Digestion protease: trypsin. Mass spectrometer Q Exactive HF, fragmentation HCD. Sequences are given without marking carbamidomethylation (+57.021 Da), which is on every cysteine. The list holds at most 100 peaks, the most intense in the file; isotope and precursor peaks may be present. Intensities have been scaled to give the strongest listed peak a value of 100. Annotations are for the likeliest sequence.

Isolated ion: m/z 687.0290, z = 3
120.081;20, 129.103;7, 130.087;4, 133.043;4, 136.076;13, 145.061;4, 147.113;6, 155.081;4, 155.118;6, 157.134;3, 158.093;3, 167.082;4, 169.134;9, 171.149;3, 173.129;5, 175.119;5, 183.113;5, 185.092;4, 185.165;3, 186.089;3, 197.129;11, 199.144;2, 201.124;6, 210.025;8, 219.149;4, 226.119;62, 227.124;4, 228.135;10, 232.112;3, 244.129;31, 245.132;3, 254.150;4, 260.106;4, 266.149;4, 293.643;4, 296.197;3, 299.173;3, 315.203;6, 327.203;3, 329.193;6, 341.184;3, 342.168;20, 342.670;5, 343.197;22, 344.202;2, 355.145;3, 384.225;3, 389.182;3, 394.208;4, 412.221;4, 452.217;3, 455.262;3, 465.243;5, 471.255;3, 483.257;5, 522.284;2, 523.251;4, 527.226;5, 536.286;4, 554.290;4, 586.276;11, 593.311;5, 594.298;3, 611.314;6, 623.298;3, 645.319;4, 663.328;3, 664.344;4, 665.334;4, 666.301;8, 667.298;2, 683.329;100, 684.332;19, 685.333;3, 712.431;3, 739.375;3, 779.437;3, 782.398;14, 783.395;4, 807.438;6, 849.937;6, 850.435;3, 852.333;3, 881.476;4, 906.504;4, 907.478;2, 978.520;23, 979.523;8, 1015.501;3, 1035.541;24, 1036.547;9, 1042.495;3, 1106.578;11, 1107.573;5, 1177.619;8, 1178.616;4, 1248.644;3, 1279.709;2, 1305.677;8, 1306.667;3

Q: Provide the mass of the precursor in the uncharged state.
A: It is 2058.065 Da, since (m/z − 1.00728) × 3 gives that value.

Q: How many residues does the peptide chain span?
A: Residues: 21.

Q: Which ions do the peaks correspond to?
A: 175.119 y1 +R, 329.193 y3 +PG, 586.276 y5 +PC, 293.643 y5++, 683.329 y6 +P, 342.168 y6++, 782.398 y7 +V, 978.520 y9 +PV, 1035.541 y10 +G, 1106.578 y11 +A, 1177.619 y12 +A, 1248.644 y13 +A, 1305.677 y14 +G, 145.061 b1 +(+43.01)-T, 244.129 b2 +V, 343.197 b3 +V, 471.255 b4 +Q, 158.093 y1-NH3, 666.301 y6-NH3, 849.937 y18-H2O++, 226.119 b2-H2O, 315.203 a3, 155.081 internal-GP, 167.082 internal-PS-H2O, 169.134 internal-PV-CO, 171.149 internal-VV-CO, 185.092 internal-PS, 197.129 internal-PV, 199.144 internal-VV, 228.135 internal-VQ, 254.150 internal-GPV, 296.197 internal-PVV, 299.173 internal-VGAA, 327.203 internal-VVQ, 341.184 internal-PSVG, 355.145 internal-PPC, 412.221 internal-VQPS, 483.257 internal-PSVGAA, 133.043 imm. C(cam), 227.124 b2-H2O M+1, 245.132 b2 M+1, 342.670 y6++ M+1, 344.202 b3 M+1, 684.332 y6 M+1, 685.333 y6 M+2, 783.395 y7 M+1, 850.435 y18-H2O++ M+1, 979.523 y9 M+1, 1036.547 y10 M+1, 1107.573 y11 M+1, 1178.616 y12 M+1

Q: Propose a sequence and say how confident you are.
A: (+43.01)-TVVQPSVGAAAGPVVPPCPGR (0.90)

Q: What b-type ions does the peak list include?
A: b1, b2, b3 and b4.

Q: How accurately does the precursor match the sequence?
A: The calculated m/z equals 687.0300; accordingly, the error equals -1.4 ppm.